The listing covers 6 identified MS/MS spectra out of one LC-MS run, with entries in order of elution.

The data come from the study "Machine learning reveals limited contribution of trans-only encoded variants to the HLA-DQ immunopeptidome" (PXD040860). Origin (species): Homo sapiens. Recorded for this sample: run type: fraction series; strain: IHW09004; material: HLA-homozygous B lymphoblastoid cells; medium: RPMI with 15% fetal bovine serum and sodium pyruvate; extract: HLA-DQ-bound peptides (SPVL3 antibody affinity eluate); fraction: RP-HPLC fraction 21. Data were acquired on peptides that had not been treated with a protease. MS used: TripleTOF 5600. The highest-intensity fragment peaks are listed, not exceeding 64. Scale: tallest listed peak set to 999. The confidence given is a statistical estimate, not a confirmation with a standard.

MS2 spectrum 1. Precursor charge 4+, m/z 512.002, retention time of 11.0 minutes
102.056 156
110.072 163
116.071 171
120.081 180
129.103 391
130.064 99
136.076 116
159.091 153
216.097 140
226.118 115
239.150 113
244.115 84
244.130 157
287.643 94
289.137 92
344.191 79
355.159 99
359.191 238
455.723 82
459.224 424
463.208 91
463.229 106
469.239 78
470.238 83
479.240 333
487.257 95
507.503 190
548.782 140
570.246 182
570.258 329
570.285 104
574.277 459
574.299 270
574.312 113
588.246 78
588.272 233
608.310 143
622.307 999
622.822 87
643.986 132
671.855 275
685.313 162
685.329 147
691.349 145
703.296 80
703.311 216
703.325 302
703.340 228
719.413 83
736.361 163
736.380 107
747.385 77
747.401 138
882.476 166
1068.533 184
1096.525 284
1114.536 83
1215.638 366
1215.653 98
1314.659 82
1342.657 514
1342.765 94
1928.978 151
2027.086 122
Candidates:
  SGSKHLHYWFVESQKDP | secure
Elemental formula: C94H133N25O27
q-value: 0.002
Protein: Lysosomal protective protein (CTSA, P10619)
Explained peaks:
mz,ion
622.307,b10^2+
1342.657,b11
574.277,y5
479.240,b5-H2O
703.325,y6
1096.525,b9
359.191,y3
507.503,p-H2O^4+
1068.533,a9
120.081,Imm-F
116.071,y1
110.072,Imm-H
736.361,b12^2+
685.313,y6-H2O
244.130,y4^2+
102.056,Imm-E
159.091,Imm-W
216.097,int(SQ)
643.986,b16^3+
136.076,Imm-Y
487.257,y4
287.643,y5^2+
455.723,b8^2+
344.191,int(SQK)
469.239,y4-H2O
747.385,b7

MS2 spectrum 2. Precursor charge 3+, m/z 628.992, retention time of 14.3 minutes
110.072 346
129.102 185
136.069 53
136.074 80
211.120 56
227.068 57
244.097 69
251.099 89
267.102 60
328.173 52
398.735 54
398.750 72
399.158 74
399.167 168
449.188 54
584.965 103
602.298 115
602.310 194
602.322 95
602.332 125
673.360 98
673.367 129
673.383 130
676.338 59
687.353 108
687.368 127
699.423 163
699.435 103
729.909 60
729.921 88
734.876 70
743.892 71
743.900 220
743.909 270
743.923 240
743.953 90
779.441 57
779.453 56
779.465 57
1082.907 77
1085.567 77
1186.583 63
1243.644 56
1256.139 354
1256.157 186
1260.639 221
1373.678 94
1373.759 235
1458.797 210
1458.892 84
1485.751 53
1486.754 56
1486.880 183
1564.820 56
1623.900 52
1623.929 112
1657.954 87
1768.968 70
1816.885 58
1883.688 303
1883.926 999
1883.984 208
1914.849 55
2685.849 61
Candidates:
  ARALIRDYEDGILHEN | probable
Elemental formula: C81H129N25O27
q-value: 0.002
Protein: Protein mono-ADP-ribosyltransferase PARP4 (PARP4, Q9UKK3)
Explained peaks:
mz,ion
110.072,Imm-H
1260.639,b11
743.900,b13^2+
602.310,b10^2+
687.368,b12^2+
136.074,Imm-Y
399.158,y3
398.750,b7^2+
244.097,y2-H2O
1186.583,b10-NH3
211.120,b2-NH3
779.453,b7-NH3

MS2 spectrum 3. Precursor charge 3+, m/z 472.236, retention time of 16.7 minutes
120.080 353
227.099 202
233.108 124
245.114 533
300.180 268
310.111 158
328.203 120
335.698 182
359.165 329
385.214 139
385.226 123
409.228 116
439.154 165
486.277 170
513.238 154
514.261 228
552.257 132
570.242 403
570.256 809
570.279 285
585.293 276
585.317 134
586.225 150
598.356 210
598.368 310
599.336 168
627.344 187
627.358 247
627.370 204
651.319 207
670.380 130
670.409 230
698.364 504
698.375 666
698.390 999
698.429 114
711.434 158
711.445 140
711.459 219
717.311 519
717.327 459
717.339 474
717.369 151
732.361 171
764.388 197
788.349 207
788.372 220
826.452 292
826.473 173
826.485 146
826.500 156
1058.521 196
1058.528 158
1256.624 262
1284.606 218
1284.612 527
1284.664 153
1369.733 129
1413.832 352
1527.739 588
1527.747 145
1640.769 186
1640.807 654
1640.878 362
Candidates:
  LDRELAFGDHEL | secure
Elemental formula: C62H95N17O21
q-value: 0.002
Protein: Sodium/hydrogen exchanger 6 (SLC9A6, Q92581)
Explained peaks:
mz,ion
698.390,b6
570.256,y5
717.327,y6
120.080,Imm-F
359.165,y6^2+
585.293,y10-NH3^2+
514.261,b4
1284.606,y11-NH3
651.319,y11^2+
788.349,y7
627.344,b5
513.238,y4
385.214,b3

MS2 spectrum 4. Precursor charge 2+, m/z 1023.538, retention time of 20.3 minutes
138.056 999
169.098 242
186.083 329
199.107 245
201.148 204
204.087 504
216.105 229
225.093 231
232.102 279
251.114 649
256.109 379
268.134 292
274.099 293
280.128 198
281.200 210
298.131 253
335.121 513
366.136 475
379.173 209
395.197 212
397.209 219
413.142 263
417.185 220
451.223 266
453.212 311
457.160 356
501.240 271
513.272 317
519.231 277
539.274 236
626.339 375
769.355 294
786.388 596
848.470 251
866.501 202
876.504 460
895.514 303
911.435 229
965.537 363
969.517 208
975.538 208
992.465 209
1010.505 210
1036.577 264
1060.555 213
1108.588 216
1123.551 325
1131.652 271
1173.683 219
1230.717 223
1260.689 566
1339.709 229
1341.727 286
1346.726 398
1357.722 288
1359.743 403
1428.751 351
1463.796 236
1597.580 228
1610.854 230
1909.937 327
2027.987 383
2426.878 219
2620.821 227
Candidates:
  APEPSTVQILHSPAVEGSQV | probable
Elemental formula: C89H144N24O31
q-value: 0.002
Protein: B-cell receptor CD22 (CD22, P20273)
Explained peaks:
mz,ion
786.388,y8
1260.689,b12
1346.726,y13-H2O
1428.751,b14
513.272,int(PSTVQ)
1357.722,b13
519.231,y5
501.240,y5-H2O
1036.577,b10
169.098,b2
1463.796,y14
1339.709,b13-H2O
397.209,int(PAVE)
395.197,b4
1010.505,y10
992.465,y10-H2O
280.128,b3-H2O

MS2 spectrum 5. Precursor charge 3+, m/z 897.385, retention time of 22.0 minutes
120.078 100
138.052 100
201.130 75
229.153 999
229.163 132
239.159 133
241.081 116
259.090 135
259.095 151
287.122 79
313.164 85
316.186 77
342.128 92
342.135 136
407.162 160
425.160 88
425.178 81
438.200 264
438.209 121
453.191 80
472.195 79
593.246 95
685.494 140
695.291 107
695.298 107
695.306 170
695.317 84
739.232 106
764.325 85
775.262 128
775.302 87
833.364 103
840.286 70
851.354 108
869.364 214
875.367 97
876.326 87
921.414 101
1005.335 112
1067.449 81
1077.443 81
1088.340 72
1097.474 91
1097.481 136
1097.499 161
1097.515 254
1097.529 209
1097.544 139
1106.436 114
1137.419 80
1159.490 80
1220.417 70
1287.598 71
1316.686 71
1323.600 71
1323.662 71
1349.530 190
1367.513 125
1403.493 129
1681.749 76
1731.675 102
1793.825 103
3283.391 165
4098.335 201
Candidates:
  EEEEEETETNFPEPPQDQESSPI | probable
Elemental formula: C112H164N26O51
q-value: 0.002
Protein: B-lymphocyte antigen CD20 (MS4A1, P11836)
Explained peaks:
mz,ion
229.153,y2
438.200,int(PPQD)
1097.515,y10
259.090,b2
775.262,b6
1367.513,b11
241.081,b2-H2O
1005.335,b8
695.298,int(PPQDQE)
120.078,Imm-F
876.326,b7
316.186,y3
1323.600,y12

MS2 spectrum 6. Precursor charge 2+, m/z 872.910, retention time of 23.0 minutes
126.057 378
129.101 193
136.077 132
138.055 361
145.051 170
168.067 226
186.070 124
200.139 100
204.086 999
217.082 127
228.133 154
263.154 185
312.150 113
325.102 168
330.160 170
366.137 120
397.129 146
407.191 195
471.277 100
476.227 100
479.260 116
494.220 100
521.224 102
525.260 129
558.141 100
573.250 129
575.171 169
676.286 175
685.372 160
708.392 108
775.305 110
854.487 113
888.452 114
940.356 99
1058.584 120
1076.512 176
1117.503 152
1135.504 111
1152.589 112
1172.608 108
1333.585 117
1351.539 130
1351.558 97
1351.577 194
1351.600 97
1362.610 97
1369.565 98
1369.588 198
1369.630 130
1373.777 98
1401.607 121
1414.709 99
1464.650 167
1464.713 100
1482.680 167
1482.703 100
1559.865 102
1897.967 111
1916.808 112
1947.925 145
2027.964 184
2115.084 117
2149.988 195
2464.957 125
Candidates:
  DTLNEDSYKDSTLIM | probable
Elemental formula: C73H117N17O30S
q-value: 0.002
Explained peaks:
mz,ion
676.286,b12-H2O^2+
330.160,b3
1482.680,b13
1464.650,b13-H2O
136.077,Imm-Y
573.250,b5
217.082,b2
312.150,b3-H2O
775.305,b7
1369.565,b12
1351.558,b12-H2O